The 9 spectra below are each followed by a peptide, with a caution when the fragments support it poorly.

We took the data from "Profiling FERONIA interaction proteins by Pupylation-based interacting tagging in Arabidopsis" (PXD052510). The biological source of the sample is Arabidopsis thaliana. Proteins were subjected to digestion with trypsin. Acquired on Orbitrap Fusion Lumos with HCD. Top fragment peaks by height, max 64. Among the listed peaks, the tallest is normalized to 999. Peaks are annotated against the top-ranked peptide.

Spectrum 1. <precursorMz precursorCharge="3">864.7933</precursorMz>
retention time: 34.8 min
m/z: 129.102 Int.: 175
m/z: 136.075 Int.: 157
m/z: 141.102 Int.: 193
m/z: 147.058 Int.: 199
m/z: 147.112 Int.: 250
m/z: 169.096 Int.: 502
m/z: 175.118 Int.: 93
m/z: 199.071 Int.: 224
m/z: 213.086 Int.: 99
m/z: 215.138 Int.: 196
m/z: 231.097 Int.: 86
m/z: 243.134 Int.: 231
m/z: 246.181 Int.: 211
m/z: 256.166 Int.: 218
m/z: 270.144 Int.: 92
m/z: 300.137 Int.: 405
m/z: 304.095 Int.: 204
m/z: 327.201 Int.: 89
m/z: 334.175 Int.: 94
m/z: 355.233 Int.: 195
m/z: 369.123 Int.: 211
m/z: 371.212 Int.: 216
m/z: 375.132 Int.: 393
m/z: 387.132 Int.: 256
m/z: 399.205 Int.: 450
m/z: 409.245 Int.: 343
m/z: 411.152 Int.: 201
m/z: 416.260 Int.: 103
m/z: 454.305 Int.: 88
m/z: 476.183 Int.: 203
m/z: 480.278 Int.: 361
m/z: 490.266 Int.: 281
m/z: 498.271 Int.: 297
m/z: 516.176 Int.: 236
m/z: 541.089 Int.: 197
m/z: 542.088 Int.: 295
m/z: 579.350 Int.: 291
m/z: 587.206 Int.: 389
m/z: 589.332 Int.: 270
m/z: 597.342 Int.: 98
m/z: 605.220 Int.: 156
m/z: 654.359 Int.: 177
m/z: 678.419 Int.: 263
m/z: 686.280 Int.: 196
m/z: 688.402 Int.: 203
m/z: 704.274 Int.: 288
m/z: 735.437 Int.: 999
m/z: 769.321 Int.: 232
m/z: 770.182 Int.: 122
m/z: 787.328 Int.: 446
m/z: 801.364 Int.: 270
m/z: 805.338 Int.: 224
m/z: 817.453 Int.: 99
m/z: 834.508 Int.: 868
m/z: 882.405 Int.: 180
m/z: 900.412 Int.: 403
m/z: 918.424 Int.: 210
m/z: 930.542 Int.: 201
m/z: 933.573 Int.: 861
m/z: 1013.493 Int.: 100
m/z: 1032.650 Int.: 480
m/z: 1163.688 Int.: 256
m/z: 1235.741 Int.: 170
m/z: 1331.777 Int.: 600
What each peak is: {"y1-H2O": 129.102, "immonium Y": 136.075, "int. PA-CO": 141.102, "y1": 147.112, "int. PA": 169.096, "b2-H2O": 213.086, "int. TI": 215.138, "b2": 231.097, "int. IE": 243.134, "y2": 246.181, "int. VVG": 256.166, "int. TPA": 270.144, "int. PAM": 300.137, "int. C(cam)E(me)": 304.095, "int. GVVA": 327.201, "int. VAY": 334.175, "int. VVVG": 355.233, "int. C(cam)E(me)A": 375.132, "int. PAMV": 399.205, "y3": 409.245, "int. TC(cam)E(me)A": 476.183, "y4": 480.278, "int. PAMVV": 498.271, "b4-H2O": 516.176, "y5": 579.350, "b5-H2O": 587.206, "int. PAMVVV": 597.342, "b5": 605.220, "y6": 678.419, "b6-H2O": 686.280, "y7": 735.437, "b7-H2O": 787.328, "b7": 805.338, "y8": 834.508, "b8-H2O": 900.412, "b8": 918.424, "y9": 933.573, "b9-H2O": 1013.493, "y10": 1032.650, "y11": 1163.688, "y13": 1331.777}
Putative peptide: ETC(cam)E(me)AVTIIETPAMVVVGVVAYVK, probability 55%; or E(me)TC(cam)EAVTIIETPAMVVVGVVAYVK, probability 35%

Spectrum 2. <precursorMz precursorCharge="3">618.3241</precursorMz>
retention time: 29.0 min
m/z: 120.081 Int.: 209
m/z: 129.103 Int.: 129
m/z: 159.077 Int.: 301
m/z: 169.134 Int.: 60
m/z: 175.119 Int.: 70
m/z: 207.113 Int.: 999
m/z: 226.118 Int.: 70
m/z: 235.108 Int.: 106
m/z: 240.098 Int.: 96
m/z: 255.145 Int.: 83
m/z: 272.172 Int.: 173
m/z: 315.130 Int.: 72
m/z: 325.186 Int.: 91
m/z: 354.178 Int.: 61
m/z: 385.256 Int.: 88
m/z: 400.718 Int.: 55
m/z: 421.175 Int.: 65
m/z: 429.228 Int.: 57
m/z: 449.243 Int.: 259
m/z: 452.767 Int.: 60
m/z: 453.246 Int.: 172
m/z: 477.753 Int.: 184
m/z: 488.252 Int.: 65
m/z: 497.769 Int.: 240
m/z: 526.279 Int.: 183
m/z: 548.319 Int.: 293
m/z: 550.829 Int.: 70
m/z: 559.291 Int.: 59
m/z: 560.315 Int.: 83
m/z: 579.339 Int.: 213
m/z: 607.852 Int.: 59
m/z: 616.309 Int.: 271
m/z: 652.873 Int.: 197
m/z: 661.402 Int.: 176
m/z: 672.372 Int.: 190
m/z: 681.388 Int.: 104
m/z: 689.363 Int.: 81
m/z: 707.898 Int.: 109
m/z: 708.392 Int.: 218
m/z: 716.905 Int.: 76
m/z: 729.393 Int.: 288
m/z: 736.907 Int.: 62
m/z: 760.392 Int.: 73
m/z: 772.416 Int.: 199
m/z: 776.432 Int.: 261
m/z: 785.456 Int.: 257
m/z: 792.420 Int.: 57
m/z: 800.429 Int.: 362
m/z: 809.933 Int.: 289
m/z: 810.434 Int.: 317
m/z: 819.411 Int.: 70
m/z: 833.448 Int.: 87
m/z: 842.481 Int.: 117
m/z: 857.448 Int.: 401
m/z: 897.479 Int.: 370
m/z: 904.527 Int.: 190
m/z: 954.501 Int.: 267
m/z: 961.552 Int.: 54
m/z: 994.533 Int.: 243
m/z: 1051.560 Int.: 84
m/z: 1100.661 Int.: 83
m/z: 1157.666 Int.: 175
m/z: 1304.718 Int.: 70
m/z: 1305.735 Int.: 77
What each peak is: {"immonium F": 120.081, "y1": 175.119, "a2": 207.113, "b2": 235.108, "y2-NH3": 255.145, "y2": 272.172, "int. E(cam)Q": 315.130, "y3": 385.256, "b3": 421.175, "y7^2": 452.767, "y4": 548.319, "y9^2": 550.829, "y10^2": 579.339, "y11^2": 652.873, "y5": 661.402, "y12-H2O^2": 707.898, "y12-NH3^2": 708.392, "y12^2": 716.905, "y6": 776.432, "y13^2": 809.933, "y13^2 isotope": 810.434, "y7": 904.527, "y9": 1100.661, "y10": 1157.666}
Putative peptide: SFE(cam)QFGPVKDIYLPR, probability 90%
Calculated mass: 1851.9519 Da; Share of listed intensity explained: 43%

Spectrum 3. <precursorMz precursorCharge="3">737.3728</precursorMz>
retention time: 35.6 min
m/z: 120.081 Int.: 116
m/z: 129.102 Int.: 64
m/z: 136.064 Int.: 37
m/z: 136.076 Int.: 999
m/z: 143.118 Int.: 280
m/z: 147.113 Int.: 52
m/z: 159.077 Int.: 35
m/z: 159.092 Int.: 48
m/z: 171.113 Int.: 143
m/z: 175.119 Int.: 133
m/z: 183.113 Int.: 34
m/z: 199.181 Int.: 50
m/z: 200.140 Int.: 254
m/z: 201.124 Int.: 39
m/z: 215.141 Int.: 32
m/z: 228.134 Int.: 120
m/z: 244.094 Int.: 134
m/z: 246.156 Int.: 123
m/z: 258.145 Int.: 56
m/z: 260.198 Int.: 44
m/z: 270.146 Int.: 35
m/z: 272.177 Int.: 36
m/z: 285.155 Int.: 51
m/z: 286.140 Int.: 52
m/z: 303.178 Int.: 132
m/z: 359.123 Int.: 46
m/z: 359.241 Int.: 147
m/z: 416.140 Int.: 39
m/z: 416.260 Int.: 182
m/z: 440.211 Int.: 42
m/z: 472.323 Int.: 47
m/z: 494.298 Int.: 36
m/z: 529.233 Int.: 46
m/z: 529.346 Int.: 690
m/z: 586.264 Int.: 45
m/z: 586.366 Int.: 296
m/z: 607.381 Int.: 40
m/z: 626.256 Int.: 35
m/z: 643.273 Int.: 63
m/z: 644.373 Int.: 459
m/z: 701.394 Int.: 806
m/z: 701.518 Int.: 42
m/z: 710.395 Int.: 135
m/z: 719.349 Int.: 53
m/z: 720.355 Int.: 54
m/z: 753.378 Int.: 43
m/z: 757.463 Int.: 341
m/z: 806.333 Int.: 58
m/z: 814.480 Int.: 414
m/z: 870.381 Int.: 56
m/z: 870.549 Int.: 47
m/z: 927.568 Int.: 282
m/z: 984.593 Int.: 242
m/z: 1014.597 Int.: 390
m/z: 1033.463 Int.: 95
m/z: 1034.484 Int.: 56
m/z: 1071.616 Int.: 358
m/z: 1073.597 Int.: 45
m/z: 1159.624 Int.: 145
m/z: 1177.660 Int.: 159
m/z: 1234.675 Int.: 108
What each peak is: {"immonium Y": 136.076, "a2": 143.118, "b2": 171.113, "y1": 175.119, "int. IN-CO": 200.140, "int. IN": 228.134, "int. NE": 244.094, "y2": 246.156, "int. SGL": 258.145, "b3": 285.155, "int. IDG": 286.140, "int. ED(cam)G": 359.123, "y3": 359.241, "int. NED(cam)": 416.140, "y4": 472.323, "y5": 529.346, "b6": 643.273, "y6": 644.373, "y7": 757.463, "y8": 870.549, "y9": 927.568, "y10": 1014.597, "b9": 1033.463, "y11": 1177.660}
Putative peptide: GINED(cam)GINYYSGLIDGLIAR, probability 40%; or GINE(cam)DGINYYSGLIDGLIAR, probability 30%

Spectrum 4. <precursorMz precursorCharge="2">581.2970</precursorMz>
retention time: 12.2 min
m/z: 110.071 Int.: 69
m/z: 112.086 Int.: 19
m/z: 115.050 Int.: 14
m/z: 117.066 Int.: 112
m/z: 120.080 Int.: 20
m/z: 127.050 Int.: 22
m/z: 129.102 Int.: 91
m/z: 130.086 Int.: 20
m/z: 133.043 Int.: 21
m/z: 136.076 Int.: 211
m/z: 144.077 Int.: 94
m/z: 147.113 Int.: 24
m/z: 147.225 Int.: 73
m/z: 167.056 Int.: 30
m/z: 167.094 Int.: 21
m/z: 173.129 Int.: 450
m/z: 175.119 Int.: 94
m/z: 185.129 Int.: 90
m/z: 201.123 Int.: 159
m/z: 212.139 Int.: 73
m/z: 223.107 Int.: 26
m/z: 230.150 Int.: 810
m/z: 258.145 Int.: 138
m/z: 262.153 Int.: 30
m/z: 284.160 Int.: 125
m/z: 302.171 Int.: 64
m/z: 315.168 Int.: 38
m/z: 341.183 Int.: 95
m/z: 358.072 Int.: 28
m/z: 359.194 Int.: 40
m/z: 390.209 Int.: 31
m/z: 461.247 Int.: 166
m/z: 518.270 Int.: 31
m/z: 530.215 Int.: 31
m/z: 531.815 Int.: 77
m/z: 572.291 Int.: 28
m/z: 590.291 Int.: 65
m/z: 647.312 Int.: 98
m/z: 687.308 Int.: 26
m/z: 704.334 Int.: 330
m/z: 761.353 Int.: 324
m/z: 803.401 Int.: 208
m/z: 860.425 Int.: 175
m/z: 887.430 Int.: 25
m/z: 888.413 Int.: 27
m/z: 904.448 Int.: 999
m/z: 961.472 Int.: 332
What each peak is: {"immonium R-NH3": 112.086, "a1": 117.066, "int. TV-CO": 173.129, "y1": 175.119, "int. TV": 201.123, "a2": 230.150, "b2": 258.145, "y2": 262.153, "int. TVN": 315.168, "b3-H2O": 341.183, "b3": 359.194, "y3": 390.209, "y4": 461.247, "precursor-H2O^2": 572.291, "y5": 590.291, "y6-NH3": 687.308, "y6": 704.334, "y7": 803.401, "y8-NH3": 887.430, "y8": 904.448}
Putative peptide: (cam)-SITVNEAQSR, probability 65%

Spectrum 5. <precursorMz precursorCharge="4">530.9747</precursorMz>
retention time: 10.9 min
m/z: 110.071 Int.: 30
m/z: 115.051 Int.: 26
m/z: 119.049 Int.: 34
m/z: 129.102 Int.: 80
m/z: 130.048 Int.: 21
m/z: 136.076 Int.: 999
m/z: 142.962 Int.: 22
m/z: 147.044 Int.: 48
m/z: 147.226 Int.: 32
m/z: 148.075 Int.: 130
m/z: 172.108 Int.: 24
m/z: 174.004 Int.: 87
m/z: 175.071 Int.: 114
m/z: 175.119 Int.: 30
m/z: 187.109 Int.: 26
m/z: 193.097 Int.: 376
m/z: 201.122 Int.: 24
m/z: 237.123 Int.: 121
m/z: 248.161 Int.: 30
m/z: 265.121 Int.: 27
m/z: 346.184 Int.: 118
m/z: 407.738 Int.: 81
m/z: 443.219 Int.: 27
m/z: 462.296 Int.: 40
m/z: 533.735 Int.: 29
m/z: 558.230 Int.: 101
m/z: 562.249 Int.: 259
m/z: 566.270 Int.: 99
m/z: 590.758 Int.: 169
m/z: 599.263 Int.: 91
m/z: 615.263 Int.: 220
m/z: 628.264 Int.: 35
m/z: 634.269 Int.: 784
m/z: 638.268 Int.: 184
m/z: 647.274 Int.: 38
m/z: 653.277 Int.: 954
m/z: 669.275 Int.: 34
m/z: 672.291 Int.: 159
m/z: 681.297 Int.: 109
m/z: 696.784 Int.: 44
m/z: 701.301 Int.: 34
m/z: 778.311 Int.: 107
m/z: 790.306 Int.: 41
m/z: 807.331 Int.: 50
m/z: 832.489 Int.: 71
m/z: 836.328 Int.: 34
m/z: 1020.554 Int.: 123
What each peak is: {"int. GG": 115.051, "immonium Y": 136.076, "y1": 175.119, "a2": 193.097, "y4": 346.184, "y10^2": 533.735, "y11^2": 562.249, "y6": 566.270, "y12^2": 590.758, "y18^3": 615.263, "y19^3": 634.269, "y20^3": 653.277, "y13^2": 672.291, "y7": 681.297, "b8": 778.311}
Putative peptide: YGGGRDDGYGGGRD(cam)DGYGGGR, probability 30%; or (cam)-YGGGRDDGYGGGRDDGYGGGR, probability 15%; or YGGGRD(cam)DGYGGGRDDGYGGGR, probability 10%; or YGGGRDD(cam)GYGGGRDDGYGGGR, probability 10%

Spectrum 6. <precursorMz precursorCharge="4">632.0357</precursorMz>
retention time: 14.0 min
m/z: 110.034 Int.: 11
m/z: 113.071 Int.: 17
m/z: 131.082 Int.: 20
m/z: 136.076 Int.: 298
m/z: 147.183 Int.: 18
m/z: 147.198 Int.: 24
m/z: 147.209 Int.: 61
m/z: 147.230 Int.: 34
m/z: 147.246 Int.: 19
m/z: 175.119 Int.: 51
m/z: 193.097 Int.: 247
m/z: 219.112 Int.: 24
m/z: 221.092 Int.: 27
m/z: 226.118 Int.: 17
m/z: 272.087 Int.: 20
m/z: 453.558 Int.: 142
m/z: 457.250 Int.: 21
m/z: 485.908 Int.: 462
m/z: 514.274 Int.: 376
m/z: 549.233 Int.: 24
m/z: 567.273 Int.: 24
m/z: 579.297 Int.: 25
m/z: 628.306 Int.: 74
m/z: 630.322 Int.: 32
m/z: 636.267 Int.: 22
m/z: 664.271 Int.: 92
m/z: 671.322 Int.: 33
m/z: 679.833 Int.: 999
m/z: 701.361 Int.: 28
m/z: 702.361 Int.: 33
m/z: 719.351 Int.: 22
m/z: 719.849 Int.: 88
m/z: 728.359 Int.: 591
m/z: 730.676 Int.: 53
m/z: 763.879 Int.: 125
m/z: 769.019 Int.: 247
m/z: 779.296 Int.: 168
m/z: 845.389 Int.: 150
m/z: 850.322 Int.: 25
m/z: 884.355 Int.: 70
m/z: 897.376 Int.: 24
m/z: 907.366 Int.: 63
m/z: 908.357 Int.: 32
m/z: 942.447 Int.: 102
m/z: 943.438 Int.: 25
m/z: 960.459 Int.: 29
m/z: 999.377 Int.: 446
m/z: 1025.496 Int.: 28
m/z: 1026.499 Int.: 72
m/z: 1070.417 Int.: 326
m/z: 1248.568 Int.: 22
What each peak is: {"immonium Y": 136.076, "y1": 175.119, "a2": 193.097, "b2": 221.092, "int. PQ": 226.118, "y13^3": 453.558, "y4": 457.250, "y14^3": 485.908, "y5": 514.274, "y11^2": 567.273, "b6": 664.271, "y13-NH3^2": 671.322, "y13^2": 679.833, "y14-H2O^2": 719.351, "y14-NH3^2": 719.849, "y14^2": 728.359, "y21^3": 730.676, "y15^2": 763.879, "y22^3": 769.019, "b8": 884.355, "b9": 999.377, "b10": 1070.417}
Putative peptide: GYDDRGGYDAPPQGR(me)GGYDGPQGR, probability 20%; or GYDDRGGYDAPPQGRGGYD(me)GPQGR, probability 15%

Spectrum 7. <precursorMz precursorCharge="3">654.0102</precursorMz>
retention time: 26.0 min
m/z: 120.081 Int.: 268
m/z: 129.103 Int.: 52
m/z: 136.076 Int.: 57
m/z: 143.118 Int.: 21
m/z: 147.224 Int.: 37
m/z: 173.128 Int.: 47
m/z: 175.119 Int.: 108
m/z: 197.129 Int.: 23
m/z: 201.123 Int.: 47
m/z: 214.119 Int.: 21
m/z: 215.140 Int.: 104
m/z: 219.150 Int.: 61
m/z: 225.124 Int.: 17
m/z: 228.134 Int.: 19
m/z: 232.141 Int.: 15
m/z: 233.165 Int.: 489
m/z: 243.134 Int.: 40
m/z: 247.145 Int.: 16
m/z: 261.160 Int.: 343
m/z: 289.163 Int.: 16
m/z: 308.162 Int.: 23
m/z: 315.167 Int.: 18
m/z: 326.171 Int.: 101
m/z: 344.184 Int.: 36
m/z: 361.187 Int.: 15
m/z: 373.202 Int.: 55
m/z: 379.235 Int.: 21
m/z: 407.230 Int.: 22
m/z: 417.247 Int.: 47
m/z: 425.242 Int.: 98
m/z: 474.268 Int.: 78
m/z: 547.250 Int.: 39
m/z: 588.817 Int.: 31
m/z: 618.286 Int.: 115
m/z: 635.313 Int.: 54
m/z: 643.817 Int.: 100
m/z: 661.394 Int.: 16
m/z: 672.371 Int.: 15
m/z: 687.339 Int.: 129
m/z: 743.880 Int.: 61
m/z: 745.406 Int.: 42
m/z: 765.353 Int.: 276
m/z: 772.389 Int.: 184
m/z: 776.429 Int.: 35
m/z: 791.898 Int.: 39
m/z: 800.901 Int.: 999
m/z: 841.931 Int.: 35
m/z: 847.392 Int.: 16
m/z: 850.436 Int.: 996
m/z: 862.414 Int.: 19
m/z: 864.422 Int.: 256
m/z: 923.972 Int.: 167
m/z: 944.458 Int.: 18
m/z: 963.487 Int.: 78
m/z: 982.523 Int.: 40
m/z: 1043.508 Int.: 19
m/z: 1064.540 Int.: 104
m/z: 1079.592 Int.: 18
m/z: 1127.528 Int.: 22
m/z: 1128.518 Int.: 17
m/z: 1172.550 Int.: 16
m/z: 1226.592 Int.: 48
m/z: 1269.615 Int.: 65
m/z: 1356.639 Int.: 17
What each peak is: {"immonium F": 120.081, "int. LS-CO": 173.128, "y1": 175.119, "int. LS": 201.123, "int. VGG": 214.119, "int. FV-CO": 219.150, "int. GGL": 228.134, "a2": 233.165, "int. FV": 247.145, "b2": 261.160, "int. PEV-H2O": 308.162, "int. GGLS": 315.167, "int. PEV": 326.171, "y2": 361.187, "y5^2": 373.202, "b4": 417.247, "b5": 474.268, "y10-NH3^2": 635.313, "y10^2": 643.817, "y11^2": 687.339, "b14^2": 743.880, "y5": 745.406, "y13^2": 772.389, "y14^2": 800.901, "y15-NH3^2": 841.931, "y15^2": 850.436, "y16^2": 923.972, "y7-NH3": 944.458, "y8-NH3": 1043.508, "y9-NH3": 1172.550, "y10-NH3": 1269.615, "y11-NH3": 1356.639}
Putative peptide: IFVGGLSPEVTDRDLE(cam)R, probability 60%; or IFVGGLSPEVTDRD(cam)LER, probability 10%

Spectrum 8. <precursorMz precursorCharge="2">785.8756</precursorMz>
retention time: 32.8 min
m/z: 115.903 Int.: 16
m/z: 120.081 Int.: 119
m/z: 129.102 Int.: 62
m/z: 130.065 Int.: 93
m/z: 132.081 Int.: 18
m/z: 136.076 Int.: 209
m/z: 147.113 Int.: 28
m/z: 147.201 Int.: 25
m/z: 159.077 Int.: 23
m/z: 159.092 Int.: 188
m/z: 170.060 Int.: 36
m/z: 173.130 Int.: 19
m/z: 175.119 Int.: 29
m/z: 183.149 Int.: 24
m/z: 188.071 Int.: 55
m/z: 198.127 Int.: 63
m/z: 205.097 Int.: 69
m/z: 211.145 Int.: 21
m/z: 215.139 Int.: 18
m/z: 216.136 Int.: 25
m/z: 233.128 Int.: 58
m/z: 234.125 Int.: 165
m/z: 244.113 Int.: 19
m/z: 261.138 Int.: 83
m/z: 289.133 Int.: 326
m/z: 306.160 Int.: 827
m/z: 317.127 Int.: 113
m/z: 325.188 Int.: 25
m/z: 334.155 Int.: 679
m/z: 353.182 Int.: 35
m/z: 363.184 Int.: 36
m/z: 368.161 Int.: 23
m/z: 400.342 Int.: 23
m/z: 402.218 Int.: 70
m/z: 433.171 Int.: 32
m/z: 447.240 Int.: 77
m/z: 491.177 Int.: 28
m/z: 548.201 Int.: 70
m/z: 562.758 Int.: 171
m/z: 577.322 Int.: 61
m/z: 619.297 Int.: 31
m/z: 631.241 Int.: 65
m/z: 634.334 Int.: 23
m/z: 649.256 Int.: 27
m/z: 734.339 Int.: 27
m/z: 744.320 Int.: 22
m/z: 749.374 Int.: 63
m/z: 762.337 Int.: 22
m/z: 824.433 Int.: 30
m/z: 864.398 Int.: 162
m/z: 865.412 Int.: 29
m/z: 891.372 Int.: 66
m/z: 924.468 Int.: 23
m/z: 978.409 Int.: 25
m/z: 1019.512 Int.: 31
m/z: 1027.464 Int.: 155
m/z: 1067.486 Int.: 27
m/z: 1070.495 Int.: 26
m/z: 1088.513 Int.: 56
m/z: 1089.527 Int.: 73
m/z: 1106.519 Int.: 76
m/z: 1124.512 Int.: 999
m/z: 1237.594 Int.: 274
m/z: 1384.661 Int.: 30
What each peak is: {"immonium F": 120.081, "y1-H2O": 129.102, "immonium Y": 136.076, "y1": 147.113, "immonium W": 159.092, "int. LP-CO": 183.149, "int. LP": 211.145, "int. TL": 215.139, "y2-H2O": 216.136, "a2": 306.160, "b2": 334.155, "y3": 363.184, "b3": 447.240, "int. PYDD(cam)": 548.201, "y9^2": 562.758, "y5": 577.322, "y10^2": 619.297, "y6": 749.374, "int. PYDD(cam)TL": 762.337, "y7": 864.398, "y8": 1027.464, "y9-H2O": 1106.519, "y9": 1124.512, "y10": 1237.594, "y11": 1384.661}
Putative peptide: WFLPYDD(cam)TLESK, probability 70%

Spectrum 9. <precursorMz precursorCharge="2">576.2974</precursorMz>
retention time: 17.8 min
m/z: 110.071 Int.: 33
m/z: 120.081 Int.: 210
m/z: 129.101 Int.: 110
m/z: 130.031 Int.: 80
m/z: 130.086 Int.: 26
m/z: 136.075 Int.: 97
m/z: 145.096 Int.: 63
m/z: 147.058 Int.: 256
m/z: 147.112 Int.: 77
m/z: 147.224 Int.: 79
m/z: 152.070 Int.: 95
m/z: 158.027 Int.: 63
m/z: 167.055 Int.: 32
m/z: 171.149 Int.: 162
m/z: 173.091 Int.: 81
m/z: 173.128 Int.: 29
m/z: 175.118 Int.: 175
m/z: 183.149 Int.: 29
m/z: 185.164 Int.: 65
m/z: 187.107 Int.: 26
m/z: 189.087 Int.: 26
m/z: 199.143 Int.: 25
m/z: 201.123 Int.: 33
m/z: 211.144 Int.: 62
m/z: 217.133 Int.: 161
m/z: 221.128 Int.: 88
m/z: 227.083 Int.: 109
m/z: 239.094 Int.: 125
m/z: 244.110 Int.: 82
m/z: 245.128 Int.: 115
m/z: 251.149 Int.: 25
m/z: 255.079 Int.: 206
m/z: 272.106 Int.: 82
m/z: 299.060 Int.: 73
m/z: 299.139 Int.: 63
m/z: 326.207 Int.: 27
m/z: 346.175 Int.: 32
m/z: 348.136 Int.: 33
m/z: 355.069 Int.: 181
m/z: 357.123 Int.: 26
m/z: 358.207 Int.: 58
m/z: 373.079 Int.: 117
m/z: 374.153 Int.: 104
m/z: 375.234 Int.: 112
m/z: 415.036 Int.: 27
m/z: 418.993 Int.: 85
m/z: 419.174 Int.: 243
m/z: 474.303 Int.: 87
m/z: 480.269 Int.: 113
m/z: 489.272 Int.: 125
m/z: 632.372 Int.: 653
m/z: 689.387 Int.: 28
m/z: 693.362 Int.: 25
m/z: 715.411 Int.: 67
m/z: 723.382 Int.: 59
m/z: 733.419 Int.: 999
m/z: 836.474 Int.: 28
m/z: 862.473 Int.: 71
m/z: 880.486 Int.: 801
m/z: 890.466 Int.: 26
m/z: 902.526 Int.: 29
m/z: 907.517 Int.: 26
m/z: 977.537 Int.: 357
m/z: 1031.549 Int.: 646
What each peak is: {"immonium F": 120.081, "a1": 147.058, "int. TV-CO": 173.128, "y1": 175.118, "int. VS": 187.107, "int. TV": 201.123, "int. PF-CO": 217.133, "a2": 244.110, "int. PF": 245.128, "b2": 272.106, "int. PFT": 346.175, "y3-NH3": 358.207, "y3": 375.234, "b3": 419.174, "y4": 474.303, "y9-H2O^2": 480.269, "y9^2": 489.272, "y6": 632.372, "y7-H2O": 715.411, "y7": 733.419, "y8-H2O": 862.473, "y8": 880.486, "y9": 977.537}
Putative peptide: C(pam)PFTGTVSIR, probability 90%
Calculated mass: 1150.5805 Da; Share of listed intensity explained: 59%